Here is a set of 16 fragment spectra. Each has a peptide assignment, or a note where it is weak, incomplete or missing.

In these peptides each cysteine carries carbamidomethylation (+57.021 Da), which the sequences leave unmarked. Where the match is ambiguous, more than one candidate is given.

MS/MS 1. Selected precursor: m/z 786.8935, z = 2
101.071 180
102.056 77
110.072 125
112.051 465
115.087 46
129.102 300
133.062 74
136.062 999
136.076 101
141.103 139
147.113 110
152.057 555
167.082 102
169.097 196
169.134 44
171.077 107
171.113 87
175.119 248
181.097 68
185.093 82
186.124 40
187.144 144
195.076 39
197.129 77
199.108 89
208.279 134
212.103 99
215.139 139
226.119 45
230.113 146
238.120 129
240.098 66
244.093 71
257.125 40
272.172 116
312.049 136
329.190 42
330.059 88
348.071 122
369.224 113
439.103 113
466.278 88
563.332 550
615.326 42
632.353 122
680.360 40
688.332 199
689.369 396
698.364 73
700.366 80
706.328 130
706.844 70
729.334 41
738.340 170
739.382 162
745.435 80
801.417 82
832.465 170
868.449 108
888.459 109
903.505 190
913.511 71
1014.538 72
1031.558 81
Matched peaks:
- 175.119: y1
- 272.172: y2
- 369.224: y3
- 466.278: y4
- 563.332: y5
- 215.139: b2
- 632.353: y6-H3PO4
- 745.435: y7-H3PO4
- 832.465: y8-H3PO4
- 903.505: y9-H3PO4
- 1031.558: y10-H3PO4
- 197.129: b2-H2O
- 187.144: a2
- 101.071: immonium Q
Hits:
#1 ITTQQASIS[Phospho]PPPPR (confidence 98%)
Calculated mass: 1571.7709 Da; Observed mass: 1571.772 Da

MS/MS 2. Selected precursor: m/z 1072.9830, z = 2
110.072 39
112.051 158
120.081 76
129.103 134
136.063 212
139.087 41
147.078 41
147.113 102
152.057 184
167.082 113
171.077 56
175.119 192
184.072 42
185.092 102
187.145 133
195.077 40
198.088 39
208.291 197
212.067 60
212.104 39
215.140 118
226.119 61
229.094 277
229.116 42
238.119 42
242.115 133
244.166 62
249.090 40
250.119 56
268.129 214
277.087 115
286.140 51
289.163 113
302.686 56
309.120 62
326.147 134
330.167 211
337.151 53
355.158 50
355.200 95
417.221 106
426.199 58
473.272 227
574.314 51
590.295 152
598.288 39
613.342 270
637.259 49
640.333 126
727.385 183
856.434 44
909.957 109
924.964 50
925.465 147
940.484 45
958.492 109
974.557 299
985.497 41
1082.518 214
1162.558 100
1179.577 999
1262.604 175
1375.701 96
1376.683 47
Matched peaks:
- 175.119: y1
- 289.163: y2
- 417.221: y3
- 613.342: y5
- 727.385: y6
- 856.434: y7
- 1082.518: y9
- 1179.577: y10
- 590.295: y10 2+
- 229.094: b2
- 326.147: b3
- 1162.558: y10-NH3
- 1262.604: y11-H3PO4
- 1375.701: y12-H3PO4
- 909.957: y17-H3PO4 2+
- 212.067: b2-NH3
- 309.120: b3-NH3
- 167.082: int. PS-H2O
- 185.092: int. PS
- 212.104: int. NP
- 268.129: int. PST-H2O
- 286.140: int. PST
Hits:
#1 NNPSTSALT[Phospho]PPEENPVQNR (confidence 95%)
Calculated mass: 2143.9535 Da; Observed mass: 2143.951 Da

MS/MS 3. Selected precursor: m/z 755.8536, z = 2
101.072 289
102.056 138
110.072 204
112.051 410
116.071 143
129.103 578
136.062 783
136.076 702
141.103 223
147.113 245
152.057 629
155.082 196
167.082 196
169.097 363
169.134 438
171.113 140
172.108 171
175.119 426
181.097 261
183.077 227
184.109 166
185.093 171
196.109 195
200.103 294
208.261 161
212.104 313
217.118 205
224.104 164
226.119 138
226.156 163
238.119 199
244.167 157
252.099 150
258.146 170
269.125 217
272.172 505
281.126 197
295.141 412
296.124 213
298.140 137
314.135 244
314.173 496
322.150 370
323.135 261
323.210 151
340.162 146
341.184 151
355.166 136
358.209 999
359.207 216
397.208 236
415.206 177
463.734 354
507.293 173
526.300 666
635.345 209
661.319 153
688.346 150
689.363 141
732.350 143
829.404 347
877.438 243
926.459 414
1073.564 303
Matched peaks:
- 147.113: y1
- 358.209: y3
- 526.300: y5
- 689.363: y6
- 877.438: y8
- 1073.564: y10
- 200.103: b2
- 129.103: y1-H2O
- 341.184: y3-NH3
- 183.077: b2-NH3
- 269.125: b3-H3PO4
- 340.162: b4-H3PO4
- 101.072: a1
- 172.108: a2
- 136.076: immonium Y
Hits:
#1 QAS[Phospho]APVTSYPAPNK (confidence 98%)
Calculated mass: 1509.6865 Da; Observed mass: 1509.693 Da

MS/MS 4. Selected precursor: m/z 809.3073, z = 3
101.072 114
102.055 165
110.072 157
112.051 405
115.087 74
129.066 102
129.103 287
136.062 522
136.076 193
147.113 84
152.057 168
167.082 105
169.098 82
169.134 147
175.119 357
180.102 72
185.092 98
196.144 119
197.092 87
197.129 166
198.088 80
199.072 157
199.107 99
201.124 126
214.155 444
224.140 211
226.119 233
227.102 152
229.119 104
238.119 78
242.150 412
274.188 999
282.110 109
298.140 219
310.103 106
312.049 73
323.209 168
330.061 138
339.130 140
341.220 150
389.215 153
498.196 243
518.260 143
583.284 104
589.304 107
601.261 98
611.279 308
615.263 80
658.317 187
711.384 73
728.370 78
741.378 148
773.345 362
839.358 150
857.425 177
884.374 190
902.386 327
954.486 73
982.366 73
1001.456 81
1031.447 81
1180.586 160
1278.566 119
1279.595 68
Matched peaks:
- 175.119: y1
- 274.188: y2
- 389.215: y3
- 518.260: y4
- 498.196: b5
- 611.279: b6
- 1031.447: b9
- 658.317: y6-H3PO4
- 773.345: y7-H3PO4
- 902.386: y8-H3PO4
- 1001.456: y9-H3PO4
- 199.072: b2-H2O
- 615.263: b11-H3PO4 2+
- 583.284: a6
- 101.072: immonium Q
- 102.055: immonium E
- 110.072: immonium H
- 136.076: immonium Y
Hits:
#1 DTSHGIYEQS[Phospho]EVEDS[Phospho]AEDVR (confidence 99%)
Calculated mass: 2424.8996 Da; Observed mass: 2424.900 Da

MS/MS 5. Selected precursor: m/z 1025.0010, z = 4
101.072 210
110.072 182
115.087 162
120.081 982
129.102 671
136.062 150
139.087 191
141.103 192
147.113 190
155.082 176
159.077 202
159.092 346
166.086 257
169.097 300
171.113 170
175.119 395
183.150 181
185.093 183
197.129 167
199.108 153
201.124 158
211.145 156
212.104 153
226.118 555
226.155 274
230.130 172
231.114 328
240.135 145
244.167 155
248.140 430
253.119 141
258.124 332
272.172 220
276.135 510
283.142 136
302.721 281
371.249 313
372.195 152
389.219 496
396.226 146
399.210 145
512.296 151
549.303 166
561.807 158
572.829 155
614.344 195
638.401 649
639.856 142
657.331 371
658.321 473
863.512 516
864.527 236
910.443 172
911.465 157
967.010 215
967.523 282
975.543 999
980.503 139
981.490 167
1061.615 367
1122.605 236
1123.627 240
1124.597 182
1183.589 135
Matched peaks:
- 175.119: y1
- 638.401: y6
- 863.512: y8
- 1061.615: y10
- 276.135: b2
- 389.219: b3
- 1183.589: b22 2+
- 572.829: y11-H3PO4 2+
- 258.124: b2-H2O
- 372.195: b3-NH3
- 101.072: a1
- 248.140: a2
- 226.118: int. PAG
- 283.142: int. QPG
- 396.226: int. QPGL
- 120.081: immonium F
Hits:
#1 QFLPESAAQTRPAGQQRPEDSAAM[Oxidation]AVTT[Phospho]PTPQPGLPVR (confidence 40%)
#2 QFLPES[Phospho]AAQTRPAGQQRPEDSAAM[Oxidation]AVTTPTPQPGLPVR (confidence 10%)
#3 none of these (confidence 50%)
Too few site-determining ions to place the modification firmly.
Observed mass: 4095.975 Da

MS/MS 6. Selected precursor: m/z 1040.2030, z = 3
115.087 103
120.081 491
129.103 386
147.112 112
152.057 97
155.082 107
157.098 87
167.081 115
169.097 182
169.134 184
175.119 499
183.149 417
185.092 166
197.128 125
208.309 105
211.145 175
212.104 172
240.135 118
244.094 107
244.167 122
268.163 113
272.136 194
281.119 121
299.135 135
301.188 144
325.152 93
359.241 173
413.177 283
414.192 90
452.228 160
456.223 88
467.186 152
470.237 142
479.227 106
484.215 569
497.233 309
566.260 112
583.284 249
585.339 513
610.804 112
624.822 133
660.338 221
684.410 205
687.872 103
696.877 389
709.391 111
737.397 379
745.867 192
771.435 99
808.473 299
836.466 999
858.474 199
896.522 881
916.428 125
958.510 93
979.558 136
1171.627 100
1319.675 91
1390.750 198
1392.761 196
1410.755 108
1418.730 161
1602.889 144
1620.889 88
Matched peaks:
- 175.119: y1
- 585.339: y5
- 896.522: y8
- 745.867: y14 2+
- 272.136: b2
- 470.237: b4
- 737.397: b7
- 836.466: b8
- 624.822: b12 2+
- 1319.675: b13
- 660.338: b13 2+
- 1418.730: b14
- 979.558: y9-H3PO4
- 1392.761: y14-H3PO4
- 696.877: y14-H3PO4 2+
- 1602.889: y16-H3PO4
- 452.228: b4-H2O
- 808.473: a8
- 1390.750: a14
- 157.098: int. PS-CO
- 167.081: int. PS-H2O
- 169.097: int. PA
- 169.134: int. VP-CO
- 183.149: int. PI-CO
- 185.092: int. PS
- 197.128: int. VP
- 211.145: int. PI
- 299.135: int. PSN
- 413.177: int. PSNN
- 484.215: int. PSNNA
- 583.284: int. PSNNAV
Hits:
#1 RDPTPAVVPSNNAVPIPSGTAT[Phospho]PTLPVVDR (confidence 85%)
#2 none of these (confidence 15%)
Calculated mass: 3117.5860 Da; Observed mass: 3117.587 Da

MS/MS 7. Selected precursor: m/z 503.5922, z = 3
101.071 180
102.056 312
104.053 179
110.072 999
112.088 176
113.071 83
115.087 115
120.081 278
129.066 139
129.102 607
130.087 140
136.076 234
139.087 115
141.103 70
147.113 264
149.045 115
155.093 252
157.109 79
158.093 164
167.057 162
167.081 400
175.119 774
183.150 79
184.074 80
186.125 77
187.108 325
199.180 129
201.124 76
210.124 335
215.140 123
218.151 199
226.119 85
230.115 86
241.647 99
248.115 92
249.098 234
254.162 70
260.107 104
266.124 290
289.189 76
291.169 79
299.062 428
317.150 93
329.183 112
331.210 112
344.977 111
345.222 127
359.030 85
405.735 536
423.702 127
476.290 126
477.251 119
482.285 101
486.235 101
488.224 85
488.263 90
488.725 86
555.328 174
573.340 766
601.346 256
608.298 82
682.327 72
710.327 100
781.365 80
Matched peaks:
- 175.119: y1
- 476.290: y4
- 573.340: y5
- 254.162: b2
- 488.263: b4
- 601.346: b5
- 157.109: y1-H2O
- 158.093: y1-NH3
- 555.328: y5-H2O
- 405.735: y8-H3PO4 2+
- 112.088: immonium R-NH3
- 120.081: immonium F
Hits:
#1 RPFSLAS[Phospho]PPTISR (confidence 99%)
Calculated mass: 1507.7548 Da; Observed mass: 1507.755 Da

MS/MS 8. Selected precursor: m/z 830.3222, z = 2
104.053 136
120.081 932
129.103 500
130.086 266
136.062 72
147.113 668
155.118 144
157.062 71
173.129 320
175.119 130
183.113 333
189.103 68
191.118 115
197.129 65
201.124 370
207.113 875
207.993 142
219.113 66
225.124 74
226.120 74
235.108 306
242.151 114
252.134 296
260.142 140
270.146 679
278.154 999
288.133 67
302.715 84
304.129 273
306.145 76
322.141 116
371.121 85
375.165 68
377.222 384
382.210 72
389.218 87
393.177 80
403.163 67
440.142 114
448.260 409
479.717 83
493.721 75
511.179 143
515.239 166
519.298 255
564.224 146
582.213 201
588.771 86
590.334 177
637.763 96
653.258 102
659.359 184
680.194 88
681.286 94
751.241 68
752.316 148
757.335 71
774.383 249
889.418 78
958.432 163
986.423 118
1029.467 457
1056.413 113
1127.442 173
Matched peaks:
- 147.113: y1
- 278.154: y2
- 377.222: y3
- 448.260: y4
- 519.298: y5
- 590.334: y6
- 757.335: y7
- 201.124: b2
- 129.103: y1-H2O
- 130.086: y1-NH3
- 260.142: y2-H2O
- 659.359: y7-H3PO4
- 774.383: y8-H3PO4
- 889.418: y9-H3PO4
- 1056.413: y10-H3PO4
- 1127.442: y11-H3PO4
- 564.224: y11-H3PO4 2+
- 637.763: y12-H3PO4 2+
- 183.113: b2-H2O
- 270.146: b3-H2O
- 173.129: a2
- 191.118: int. FA-CO
- 207.113: int. SF-CO
- 219.113: int. FA
- 235.108: int. SF
- 242.151: int. AAV
- 288.133: int. SFA-H2O
- 304.129: int. SSF-H2O
- 306.145: int. SFA
- 322.141: int. SSF
- 393.177: int. SSFA
- 104.053: immonium M
- 120.081: immonium F
Hits:
#1 LSSFAS[Phospho]DDS[Phospho]AAAVMK (confidence 99%)
Calculated mass: 1658.6300 Da; Observed mass: 1658.630 Da

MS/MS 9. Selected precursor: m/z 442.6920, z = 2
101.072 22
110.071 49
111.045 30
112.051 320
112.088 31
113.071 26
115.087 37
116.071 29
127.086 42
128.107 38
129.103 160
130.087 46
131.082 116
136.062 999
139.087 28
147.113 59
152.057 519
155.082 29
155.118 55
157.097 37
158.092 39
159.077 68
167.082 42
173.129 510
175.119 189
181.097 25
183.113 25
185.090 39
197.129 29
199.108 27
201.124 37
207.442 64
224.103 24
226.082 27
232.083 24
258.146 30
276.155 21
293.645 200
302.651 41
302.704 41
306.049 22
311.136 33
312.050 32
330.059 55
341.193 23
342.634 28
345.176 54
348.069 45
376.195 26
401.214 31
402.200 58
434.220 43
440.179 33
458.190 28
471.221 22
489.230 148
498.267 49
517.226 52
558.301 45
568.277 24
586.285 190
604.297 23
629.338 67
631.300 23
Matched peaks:
- 147.113: y1
- 276.155: y2
- 342.634: y6 2+
- 201.124: b2
- 129.103: y1-H2O
- 130.087: y1-NH3
- 258.146: y2-H2O
- 345.176: y3-H3PO4
- 402.200: y4-H3PO4
- 489.230: y5-H3PO4
- 586.285: y6-H3PO4
- 293.645: y6-H3PO4 2+
- 183.113: b2-H2O
- 173.129: a2
Hits:
#1 SIPSGS[Phospho]EK (confidence 80%)
#2 SIPS[Phospho]GSEK (confidence 15%)
Too few site-determining ions to place the modification firmly.
Observed mass: 883.369 Da

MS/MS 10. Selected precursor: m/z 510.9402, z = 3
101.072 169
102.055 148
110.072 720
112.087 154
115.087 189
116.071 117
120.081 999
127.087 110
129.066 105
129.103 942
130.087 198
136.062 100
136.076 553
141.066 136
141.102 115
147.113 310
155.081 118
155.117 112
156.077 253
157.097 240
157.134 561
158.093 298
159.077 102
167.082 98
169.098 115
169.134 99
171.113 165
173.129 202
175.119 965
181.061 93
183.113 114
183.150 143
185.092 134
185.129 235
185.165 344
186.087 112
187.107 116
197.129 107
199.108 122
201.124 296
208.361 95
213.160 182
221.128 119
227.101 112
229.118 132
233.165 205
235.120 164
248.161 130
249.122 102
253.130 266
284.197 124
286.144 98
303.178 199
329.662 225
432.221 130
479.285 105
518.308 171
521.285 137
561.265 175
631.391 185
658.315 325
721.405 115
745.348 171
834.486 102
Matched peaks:
- 175.119: y1
- 518.308: y5
- 631.391: y6
- 185.129: b2
- 658.315: b7
- 158.093: y1-NH3
- 157.134: a2
- 102.055: immonium E
- 112.087: immonium R-NH3
Hits:
#1 AIAGTDEEIITGGKR (confidence 90%)
Calculated mass: 1529.8049 Da; Observed mass: 1529.799 Da

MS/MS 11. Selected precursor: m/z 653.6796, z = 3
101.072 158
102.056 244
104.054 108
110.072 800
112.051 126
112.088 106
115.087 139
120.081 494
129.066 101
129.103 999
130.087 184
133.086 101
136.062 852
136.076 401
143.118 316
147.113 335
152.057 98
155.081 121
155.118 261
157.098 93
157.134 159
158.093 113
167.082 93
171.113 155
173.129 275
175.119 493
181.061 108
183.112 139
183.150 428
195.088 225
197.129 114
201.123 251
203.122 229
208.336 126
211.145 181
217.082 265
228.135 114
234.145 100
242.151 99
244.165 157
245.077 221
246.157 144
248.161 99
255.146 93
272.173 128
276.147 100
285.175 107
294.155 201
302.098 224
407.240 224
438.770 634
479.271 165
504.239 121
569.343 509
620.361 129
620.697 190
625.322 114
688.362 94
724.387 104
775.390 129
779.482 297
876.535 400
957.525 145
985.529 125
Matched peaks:
- 175.119: y1
- 272.173: y2
- 569.343: y5
- 285.175: y5 2+
- 779.482: y7
- 876.535: y8
- 438.770: y8 2+
- 158.093: y1-NH3
- 255.146: y2-NH3
- 228.135: y4-NH3 2+
- 775.390: b7-H3PO4
- 985.529: b9-H3PO4
- 110.072: immonium H
- 112.088: immonium R-NH3
Hits:
#1 SDS[Phospho]PLRHPIPPLPSLPR (confidence 50%)
#2 S[Phospho]DSPLRHPIPPLPSLPR (confidence 40%)
Too few site-determining ions to place the modification firmly.
Observed mass: 1958.017 Da

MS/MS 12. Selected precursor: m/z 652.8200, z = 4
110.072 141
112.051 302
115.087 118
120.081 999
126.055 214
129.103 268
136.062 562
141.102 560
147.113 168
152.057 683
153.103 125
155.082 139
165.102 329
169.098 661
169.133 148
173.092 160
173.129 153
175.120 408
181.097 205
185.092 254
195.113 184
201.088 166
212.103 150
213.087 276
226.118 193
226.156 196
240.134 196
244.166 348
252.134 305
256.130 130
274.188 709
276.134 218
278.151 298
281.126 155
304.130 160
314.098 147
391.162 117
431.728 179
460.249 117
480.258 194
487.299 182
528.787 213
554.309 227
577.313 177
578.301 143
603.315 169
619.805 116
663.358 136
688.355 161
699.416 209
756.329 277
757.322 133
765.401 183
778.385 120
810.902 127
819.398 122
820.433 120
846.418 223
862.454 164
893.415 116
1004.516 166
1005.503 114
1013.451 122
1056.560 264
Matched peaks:
- 175.120: y1
- 274.188: y2
- 195.113: y3 2+
- 460.249: y4
- 765.401: y7
- 862.454: y8
- 431.728: y8 2+
- 480.258: y9 2+
- 1056.560: y10
- 528.787: y10 2+
- 577.313: y11 2+
- 201.088: b2
- 173.092: a2
- 226.118: int. PAG
- 240.134: int. AAP
- 256.130: int. GPT
- 110.072: immonium H
Hits:
#1 EAAPAGPTATAAPAT[Phospho]PPPPPPAHADVR (confidence 60%)
#2 EAAPAGPTAT[Phospho]AAPATPPPPPPAHADVR (confidence 15%)
#3 EAAPAGPT[Phospho]ATAAPATPPPPPPAHADVR (confidence 15%)
Too few site-determining ions to place the modification firmly.
Observed mass: 2607.251 Da

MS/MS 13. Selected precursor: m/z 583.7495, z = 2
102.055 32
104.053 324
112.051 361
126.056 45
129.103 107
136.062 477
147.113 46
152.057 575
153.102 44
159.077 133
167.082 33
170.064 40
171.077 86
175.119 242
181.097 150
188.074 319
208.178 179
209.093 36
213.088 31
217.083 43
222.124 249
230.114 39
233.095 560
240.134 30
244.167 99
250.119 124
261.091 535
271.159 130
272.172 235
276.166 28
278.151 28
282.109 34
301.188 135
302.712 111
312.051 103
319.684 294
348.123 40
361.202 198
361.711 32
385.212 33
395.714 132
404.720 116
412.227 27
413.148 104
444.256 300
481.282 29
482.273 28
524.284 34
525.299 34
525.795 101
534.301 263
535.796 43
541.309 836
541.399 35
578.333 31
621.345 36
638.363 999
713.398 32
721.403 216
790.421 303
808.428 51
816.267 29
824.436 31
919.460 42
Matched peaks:
- 175.119: y1
- 276.166: y2
- 444.256: y4
- 541.309: y5
- 271.159: y5 2+
- 638.363: y6
- 319.684: y6 2+
- 261.091: b2
- 348.123: b3
- 524.284: y5-NH3
- 721.403: y7-H3PO4
- 361.202: y7-H3PO4 2+
- 808.428: y8-H3PO4
- 404.720: y8-H3PO4 2+
- 233.095: a2
- 217.083: int. ES
- 102.055: immonium E
- 104.053: immonium M
Hits:
#1 MEST[Phospho]PPPATR (confidence 99%)
Calculated mass: 1165.4839 Da; Observed mass: 1165.484 Da

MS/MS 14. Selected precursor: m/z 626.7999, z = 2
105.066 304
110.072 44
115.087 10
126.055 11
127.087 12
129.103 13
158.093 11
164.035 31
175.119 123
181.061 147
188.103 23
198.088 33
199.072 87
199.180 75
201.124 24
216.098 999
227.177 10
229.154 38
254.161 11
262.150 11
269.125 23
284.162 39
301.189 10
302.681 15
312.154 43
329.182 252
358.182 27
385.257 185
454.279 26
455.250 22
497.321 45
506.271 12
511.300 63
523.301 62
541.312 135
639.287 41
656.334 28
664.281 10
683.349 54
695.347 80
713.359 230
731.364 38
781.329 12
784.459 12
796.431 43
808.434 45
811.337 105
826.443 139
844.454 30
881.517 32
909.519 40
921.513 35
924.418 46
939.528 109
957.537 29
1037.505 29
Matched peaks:
- 175.119: y1
- 385.257: y3
- 639.287: y5
- 811.337: y7
- 924.418: y8
- 1037.505: y9
- 216.098: b2
- 329.182: b3
- 158.093: y1-NH3
- 454.279: y4-H3PO4
- 541.312: y5-H3PO4
- 656.334: y6-H3PO4
- 713.359: y7-H3PO4
- 826.443: y8-H3PO4
- 939.528: y9-H3PO4
- 198.088: b2-H2O
- 199.072: b2-NH3
- 312.154: b3-NH3
- 188.103: a2
- 301.189: a3
- 199.180: int. LI-CO
- 227.177: int. LI
Hits:
#1 SQLIGDSS[Phospho]PIR (confidence 90%)
#2 SQLIGDS[Phospho]SPIR (confidence 5%)
Too few site-determining ions to place the modification firmly.
Calculated mass: 1251.5860 Da; Observed mass: 1251.585 Da

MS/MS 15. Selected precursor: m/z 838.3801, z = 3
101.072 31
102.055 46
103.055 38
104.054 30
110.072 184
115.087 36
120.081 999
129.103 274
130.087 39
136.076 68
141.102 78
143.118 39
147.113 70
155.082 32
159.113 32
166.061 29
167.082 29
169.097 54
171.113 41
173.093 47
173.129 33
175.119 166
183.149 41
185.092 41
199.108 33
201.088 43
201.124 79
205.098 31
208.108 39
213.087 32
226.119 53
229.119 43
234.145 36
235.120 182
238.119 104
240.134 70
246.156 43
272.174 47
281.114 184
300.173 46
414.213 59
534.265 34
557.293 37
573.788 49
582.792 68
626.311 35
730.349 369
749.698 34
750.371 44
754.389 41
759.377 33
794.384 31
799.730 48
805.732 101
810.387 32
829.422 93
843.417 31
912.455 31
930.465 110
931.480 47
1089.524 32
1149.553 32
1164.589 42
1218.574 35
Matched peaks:
- 175.119: y1
- 238.119: y5 2+
- 730.349: y8
- 829.422: y9
- 930.465: y10
- 534.265: y11 2+
- 1164.589: y12
- 582.792: y12 2+
- 1089.524: y21 2+
- 169.097: b2
- 912.455: y10-H2O
- 573.788: y12-H2O 2+
- 843.417: b16-H3PO4 2+
- 141.102: a2
- 805.732: prec-H3PO4 3+
- 102.055: immonium E
- 110.072: immonium H
Hits:
#1 APS[Phospho]PSRTEGEKEPHTVPSAGGGER (confidence 75%)
#2 APSPS[Phospho]RTEGEKEPHTVPSAGGGER (confidence 5%)
#3 none of these (confidence 20%)
Too few site-determining ions to place the modification firmly.
Observed mass: 2512.118 Da

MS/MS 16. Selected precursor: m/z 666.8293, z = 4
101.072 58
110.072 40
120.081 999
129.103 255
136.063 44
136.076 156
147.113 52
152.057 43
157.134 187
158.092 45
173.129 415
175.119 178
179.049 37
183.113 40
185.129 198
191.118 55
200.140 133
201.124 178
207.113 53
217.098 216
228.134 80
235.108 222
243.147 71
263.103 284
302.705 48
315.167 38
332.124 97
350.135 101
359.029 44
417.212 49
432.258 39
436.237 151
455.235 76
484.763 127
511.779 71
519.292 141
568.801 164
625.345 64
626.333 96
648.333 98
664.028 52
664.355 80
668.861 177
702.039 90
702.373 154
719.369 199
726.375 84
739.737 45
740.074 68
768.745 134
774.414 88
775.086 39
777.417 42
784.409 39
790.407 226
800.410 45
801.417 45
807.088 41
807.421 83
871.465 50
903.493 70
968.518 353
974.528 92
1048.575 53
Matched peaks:
- 175.119: y1
- 774.414: y8
- 871.465: y9
- 436.237: y9 2+
- 968.518: y10
- 484.763: y10 2+
- 263.103: b2
- 350.135: b3
- 158.092: y1-NH3
- 243.147: y5-H2O 2+
- 332.124: b3-H2O
- 235.108: a2
- 315.167: int. SLN
- 120.081: immonium F
Hits:
#1 FDSLNLS[Phospho]NAGSRPRTPPPSSSALGR (confidence 45%)
#2 FDSLNLSNAGS[Phospho]RPRTPPPSSSALGR (confidence 30%)
#3 FDSLNLSNAGSRPRT[Phospho]PPPSSSALGR (confidence 10%)
#4 none of these (confidence 15%)
Too few site-determining ions to place the modification firmly.
Observed mass: 2663.288 Da

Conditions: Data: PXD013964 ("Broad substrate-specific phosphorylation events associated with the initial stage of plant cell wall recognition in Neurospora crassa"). The sample is from Neurospora crassa. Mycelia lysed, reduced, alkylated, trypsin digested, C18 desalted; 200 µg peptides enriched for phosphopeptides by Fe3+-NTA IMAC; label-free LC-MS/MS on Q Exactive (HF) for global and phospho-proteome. For digestion, trypsin was used.